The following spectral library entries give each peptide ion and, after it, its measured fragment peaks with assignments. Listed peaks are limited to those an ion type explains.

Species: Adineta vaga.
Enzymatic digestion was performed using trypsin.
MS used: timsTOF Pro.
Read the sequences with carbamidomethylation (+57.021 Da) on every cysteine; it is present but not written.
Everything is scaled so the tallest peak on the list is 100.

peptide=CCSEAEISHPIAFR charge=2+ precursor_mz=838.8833
321.071 11 b2
322.190 5 y2
390.088 9 b3-H2O
393.218 8 y3
408.097 8 b3
443.217 5 internal EAEI
448.152 5 internal CSEA
519.131 15 b4-H2O
537.145 18 b4
603.364 100 y5
608.183 8 b5
669.841 8 y12-H2O++
678.852 12 y12++
719.213 6 b6-H2O
737.225 38 b6
740.419 62 y6
827.454 74 y7
829.877 23 parent-H2O++
830.372 27 parent-NH3++
830.871 36 parent-NH3++ M+1
850.314 17 b7
937.345 16 b8
940.538 41 y8
1056.389 16 b9-H2O
1069.583 6 y9
1074.397 34 b9
1140.614 27 y10
1284.558 6 b11
1356.681 17 y12
Match confidence: firm, 99%